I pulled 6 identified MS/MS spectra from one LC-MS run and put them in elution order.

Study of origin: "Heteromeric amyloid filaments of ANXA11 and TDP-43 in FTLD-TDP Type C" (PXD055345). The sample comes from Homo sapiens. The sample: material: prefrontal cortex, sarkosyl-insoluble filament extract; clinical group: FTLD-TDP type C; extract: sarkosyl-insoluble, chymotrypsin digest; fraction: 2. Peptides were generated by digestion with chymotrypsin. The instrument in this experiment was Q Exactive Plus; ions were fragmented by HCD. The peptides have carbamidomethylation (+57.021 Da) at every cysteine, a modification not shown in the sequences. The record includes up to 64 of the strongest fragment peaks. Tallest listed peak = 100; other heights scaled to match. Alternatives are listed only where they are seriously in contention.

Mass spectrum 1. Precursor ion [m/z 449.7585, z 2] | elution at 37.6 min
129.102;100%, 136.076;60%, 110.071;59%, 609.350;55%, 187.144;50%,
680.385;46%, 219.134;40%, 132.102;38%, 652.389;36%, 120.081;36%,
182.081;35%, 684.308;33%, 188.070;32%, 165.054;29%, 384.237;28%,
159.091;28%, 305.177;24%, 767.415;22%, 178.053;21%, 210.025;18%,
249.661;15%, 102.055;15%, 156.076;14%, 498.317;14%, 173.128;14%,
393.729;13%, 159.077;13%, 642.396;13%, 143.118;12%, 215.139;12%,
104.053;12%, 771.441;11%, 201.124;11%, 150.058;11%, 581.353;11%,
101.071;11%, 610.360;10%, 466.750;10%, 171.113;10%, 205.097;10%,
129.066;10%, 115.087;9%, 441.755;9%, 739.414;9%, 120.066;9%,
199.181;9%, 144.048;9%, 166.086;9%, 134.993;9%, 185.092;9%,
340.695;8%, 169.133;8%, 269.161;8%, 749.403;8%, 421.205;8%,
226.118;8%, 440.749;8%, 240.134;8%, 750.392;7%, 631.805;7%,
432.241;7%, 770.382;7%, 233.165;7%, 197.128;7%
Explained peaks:
mz,ion
132.102,y1
219.134,y2
384.237,b4
609.350,b6
305.177,b6^2
680.385,b7
340.695,b7^2
767.415,b8
201.124,y2-18
749.403,b8-18
750.392,b8-17
581.353,a6
652.389,a7
440.749,precursor-18^2
101.071,imm(Q)
Best candidate: RLGGPQASL
Confidence in the match: firm
Modified residues: none
Chemical formula: C38H67N13O12
Precursor mass error: -0.9 ppm
Matched intensity: 29%
From protein: Peroxisomal 2,4-dienoyl-CoA reductase [(3E)-enoyl-CoA-producing] (DECR2, Q9NUI1)
Order not shown by the fragments: R1-G4, P5-Q6

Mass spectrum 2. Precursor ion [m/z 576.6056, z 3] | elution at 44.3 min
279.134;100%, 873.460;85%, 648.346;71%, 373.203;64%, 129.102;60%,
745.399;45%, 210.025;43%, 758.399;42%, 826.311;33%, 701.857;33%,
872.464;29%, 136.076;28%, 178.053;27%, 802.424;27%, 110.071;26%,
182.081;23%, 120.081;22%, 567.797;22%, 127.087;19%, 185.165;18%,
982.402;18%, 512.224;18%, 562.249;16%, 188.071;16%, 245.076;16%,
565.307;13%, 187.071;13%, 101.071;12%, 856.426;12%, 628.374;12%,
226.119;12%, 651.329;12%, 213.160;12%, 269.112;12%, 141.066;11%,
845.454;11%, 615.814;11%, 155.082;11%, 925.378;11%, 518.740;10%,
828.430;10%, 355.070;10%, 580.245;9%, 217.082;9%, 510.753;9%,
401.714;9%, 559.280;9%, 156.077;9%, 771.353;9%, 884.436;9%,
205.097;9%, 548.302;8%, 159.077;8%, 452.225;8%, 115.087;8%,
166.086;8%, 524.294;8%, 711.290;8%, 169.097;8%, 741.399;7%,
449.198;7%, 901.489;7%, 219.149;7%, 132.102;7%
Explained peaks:
mz,ion
182.081,y1
279.134,y2
648.346,y6
745.399,y7
373.203,y7^2
802.424,y8
401.714,y8^2
901.489,y9
187.071,b2
580.245,b5
711.290,b6
826.311,b7
925.378,b8
982.402,b9
159.077,a2
226.119,internal-GPA
101.071,imm(Q)
110.071,imm(H)
136.076,imm(Y)
Best candidate: ADQQHMDVGPAARAPY as its M+1 isotope
Confidence in the match: firm
Modified residues: none
Chemical formula: C73H111N23O24S
Matched intensity: 41%
From protein: Disks large-associated protein 3 (DLGAP3, O95886)
Order not shown by the fragments: A1-D2, Q3-H5, A11-A14

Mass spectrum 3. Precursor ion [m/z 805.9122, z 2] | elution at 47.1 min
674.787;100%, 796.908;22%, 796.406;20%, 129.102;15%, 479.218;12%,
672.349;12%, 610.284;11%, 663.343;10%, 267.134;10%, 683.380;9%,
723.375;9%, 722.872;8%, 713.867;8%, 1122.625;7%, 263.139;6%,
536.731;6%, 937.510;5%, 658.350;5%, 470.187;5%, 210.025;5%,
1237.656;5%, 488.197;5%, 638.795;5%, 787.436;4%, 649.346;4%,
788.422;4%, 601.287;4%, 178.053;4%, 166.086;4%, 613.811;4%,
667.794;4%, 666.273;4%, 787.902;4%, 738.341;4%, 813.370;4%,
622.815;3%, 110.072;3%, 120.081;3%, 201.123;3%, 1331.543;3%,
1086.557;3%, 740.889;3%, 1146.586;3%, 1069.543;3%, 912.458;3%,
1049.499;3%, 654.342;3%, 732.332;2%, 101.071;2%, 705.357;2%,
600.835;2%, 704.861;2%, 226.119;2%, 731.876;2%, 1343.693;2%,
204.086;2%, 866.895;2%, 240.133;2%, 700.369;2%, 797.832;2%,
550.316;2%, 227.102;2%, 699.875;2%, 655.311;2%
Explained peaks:
mz,ion
166.086,y1
267.134,y2
937.510,y9
1122.625,y11
1237.656,y12
683.380,y13^2
740.889,y14^2
488.197,b4
1086.557,b10
622.815,b12^2
1343.693,b13
672.349,b13^2
722.872,b14^2
470.187,b4-18
655.311,b6-18
613.811,b12-18^2
663.343,b13-18^2
713.867,b14-18^2
796.406,precursor-18^2
120.081,imm(F)
723.375,b14^2 isotope
796.908,precursor-18^2 isotope
Best candidate: EDKDGKSRGIGTVTF as its M+1 isotope
Confidence in the match: firm
Modified residues: none
Chemical formula: C68H112N20O25
Matched intensity: 38%
From protein: Heterogeneous nuclear ribonucleoprotein M (HNRNPM, P52272)
Order not shown by the fragments: G5-K6, S7-I10, G11-T12

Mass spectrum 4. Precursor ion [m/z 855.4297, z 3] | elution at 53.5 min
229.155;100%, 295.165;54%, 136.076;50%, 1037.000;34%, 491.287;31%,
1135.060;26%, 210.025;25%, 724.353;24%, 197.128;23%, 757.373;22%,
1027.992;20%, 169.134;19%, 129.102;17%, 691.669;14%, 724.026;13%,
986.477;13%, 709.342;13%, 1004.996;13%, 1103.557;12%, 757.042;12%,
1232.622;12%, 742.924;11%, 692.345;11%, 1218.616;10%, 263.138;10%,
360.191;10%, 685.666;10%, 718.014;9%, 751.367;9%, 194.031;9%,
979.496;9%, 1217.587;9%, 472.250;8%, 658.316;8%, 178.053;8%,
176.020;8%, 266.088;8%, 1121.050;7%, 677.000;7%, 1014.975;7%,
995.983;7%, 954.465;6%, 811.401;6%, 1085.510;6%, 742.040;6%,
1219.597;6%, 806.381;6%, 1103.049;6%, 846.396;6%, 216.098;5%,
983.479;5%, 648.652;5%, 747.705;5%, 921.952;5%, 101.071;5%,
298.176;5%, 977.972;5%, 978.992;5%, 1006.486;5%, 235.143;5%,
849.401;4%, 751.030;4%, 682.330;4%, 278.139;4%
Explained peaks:
mz,ion
295.165,y2
491.287,y4
472.250,b4
921.952,b18^2
986.477,b19^2
1037.000,b20^2
1135.060,b22^2
849.401,b16-17^2
977.972,b19-17^2
1027.992,b20-18^2
298.176,internal-TPV
360.191,internal-PVY
136.076,imm(Y)
Best candidate: VRTDM(+15.99)AGPKATKSPEEGAETPVYL as its M+1 isotope
Confidence in the match: good
Modified residues: oxidation on M5
Chemical formula: C110H179N29O39S
Matched intensity: 32%
From protein: Carbonyl reductase [NADPH] 1 (CBR1, P16152)
Order not shown by the fragments: V1-D4, M5-A18, P21-V22, Y23-L24

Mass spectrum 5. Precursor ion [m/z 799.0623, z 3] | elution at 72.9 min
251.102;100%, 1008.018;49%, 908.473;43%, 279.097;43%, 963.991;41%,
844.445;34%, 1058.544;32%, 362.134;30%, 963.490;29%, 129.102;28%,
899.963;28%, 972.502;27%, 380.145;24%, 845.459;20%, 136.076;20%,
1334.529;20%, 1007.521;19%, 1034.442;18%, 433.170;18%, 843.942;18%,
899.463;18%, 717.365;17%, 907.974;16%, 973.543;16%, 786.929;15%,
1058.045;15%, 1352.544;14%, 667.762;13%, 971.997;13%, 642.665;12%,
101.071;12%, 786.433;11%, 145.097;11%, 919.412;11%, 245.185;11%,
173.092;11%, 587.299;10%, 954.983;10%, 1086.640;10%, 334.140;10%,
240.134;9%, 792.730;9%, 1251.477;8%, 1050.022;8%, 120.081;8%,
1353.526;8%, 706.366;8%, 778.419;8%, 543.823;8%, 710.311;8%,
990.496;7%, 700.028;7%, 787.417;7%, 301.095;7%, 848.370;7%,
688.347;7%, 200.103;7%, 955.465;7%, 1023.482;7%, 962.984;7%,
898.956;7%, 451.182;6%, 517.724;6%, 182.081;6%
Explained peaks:
mz,ion
717.365,y5
845.459,y6
1086.640,y8
543.823,y8^2
786.433,y12^2
843.942,y13^2
907.974,y14^2
971.997,y15^2
1007.521,y16^2
1058.045,y17^2
279.097,b2
380.145,b3
451.182,b4
899.463,y14-17^2
963.490,y15-17^2
362.134,b3-18
433.170,b4-18
251.102,a2
145.097,internal-TA-28
173.092,internal-TA
200.103,internal-AQ
101.071,imm(Q)
136.076,imm(Y)
786.929,y12^2 isotope
844.445,y13^2 isotope
899.963,y14-17^2 isotope
908.473,y14^2 isotope
963.991,y15-17^2 isotope
972.502,y15^2 isotope
1008.018,y16^2 isotope
1058.544,y17^2 isotope
Best candidate: DYTAQQDQELDIKKNERLW as its M+2 isotope
Confidence in the match: firm
Modified residues: none
Chemical formula: C104H161N29O36
Matched intensity: 69%
From protein: Cytoplasmic protein NCK2 (NCK2, O43639)
Order not shown by the fragments: D1-Y2, Q8-D11, I12-K13, N15-W19

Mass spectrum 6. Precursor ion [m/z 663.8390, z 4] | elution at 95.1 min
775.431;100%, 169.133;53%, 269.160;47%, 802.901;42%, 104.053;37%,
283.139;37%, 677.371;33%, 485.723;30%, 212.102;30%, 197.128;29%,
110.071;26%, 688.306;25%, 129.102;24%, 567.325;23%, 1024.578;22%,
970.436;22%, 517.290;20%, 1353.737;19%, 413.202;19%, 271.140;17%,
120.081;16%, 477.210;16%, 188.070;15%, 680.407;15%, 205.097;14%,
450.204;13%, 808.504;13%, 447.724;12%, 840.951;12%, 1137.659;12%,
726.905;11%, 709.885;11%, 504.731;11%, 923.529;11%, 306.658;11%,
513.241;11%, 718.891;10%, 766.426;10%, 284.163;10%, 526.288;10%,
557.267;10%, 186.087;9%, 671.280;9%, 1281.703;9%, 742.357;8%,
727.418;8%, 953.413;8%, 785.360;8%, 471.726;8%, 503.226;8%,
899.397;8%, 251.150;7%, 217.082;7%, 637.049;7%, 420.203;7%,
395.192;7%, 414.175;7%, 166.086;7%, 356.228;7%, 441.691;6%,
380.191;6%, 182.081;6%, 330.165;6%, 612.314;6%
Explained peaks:
mz,ion
269.160,y2
567.325,y5
284.163,y5^2
680.407,y6
808.504,y7
923.529,y8
1024.578,y9
1137.659,y10
1353.737,y12
677.371,y12^2
726.905,y13^2
775.431,y14^2
517.290,y14^3
840.951,y15^2
186.087,b2
557.267,b5
688.306,b6
785.360,b7
899.397,b8
450.204,b8^2
970.436,b9
485.723,b9^2
251.150,y2-18
380.191,y3-17
766.426,y14-18^2
671.280,b6-17
441.691,b8-17^2
953.413,b9-17
477.210,b9-17^2
169.133,internal-PV-28
197.128,internal-PV
212.102,internal-PN
217.082,internal-SE
283.139,internal-PNA
330.165,internal-SEL
413.202,internal-PVSE
503.226,internal-KQDM
526.288,internal-PVSEL
104.053,imm(M)
110.071,imm(H)
Best candidate: ANKQDMPNAMPVSELTDKLGLQHL as its M+2 isotope
Confidence in the match: firm
Modified residues: none
Chemical formula: C113H188N32O37S2
Matched intensity: 74%
From protein: ADP-ribosylation factor 5 (ARF5, P84085)
Order not shown by the fragments: A1-N2, K3-D5, S13-E14, G20-Q22, H23-L24